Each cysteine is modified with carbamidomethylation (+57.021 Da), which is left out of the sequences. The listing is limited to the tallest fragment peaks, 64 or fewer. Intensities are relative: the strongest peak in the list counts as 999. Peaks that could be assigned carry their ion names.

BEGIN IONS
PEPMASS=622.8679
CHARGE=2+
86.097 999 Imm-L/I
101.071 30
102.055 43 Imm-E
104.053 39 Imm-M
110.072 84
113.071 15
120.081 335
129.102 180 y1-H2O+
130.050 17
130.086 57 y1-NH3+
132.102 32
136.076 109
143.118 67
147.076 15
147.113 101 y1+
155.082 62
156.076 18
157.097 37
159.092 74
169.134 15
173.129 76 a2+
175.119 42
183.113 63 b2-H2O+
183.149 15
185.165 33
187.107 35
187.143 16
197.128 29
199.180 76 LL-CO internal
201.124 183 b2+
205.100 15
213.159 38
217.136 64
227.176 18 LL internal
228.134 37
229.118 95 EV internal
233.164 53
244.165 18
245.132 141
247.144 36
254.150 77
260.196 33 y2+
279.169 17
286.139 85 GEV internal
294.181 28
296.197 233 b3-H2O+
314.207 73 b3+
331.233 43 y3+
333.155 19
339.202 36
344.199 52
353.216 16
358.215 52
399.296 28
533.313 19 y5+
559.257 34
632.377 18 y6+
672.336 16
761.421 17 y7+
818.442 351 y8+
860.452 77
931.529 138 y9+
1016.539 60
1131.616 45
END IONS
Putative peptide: LSLLGEVAMAIK - 0.99
Modified residues: none
Elemental formula: C56H101N13O16S
Theoretical neutral mass: 1243.7210 Da
Precursor mass error: +0.2 ppm
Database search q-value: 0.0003
Protein match: Thioredoxin domain-containing protein (NEMVEDRAFT_v1g104241, A7S4E6)
Precursor neutral mass: 1243.721 Da
Stretches of unproven order: L1-S2, A8-M9

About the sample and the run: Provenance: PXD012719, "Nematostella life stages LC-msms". Biological source: Nematostella vectensis. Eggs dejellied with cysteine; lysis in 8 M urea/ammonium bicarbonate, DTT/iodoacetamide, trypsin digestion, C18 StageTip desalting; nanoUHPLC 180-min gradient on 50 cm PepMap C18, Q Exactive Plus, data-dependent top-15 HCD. Digest: trypsin. Fragment m/z values are singly charged equivalents where a charge could be assigned, and as recorded otherwise.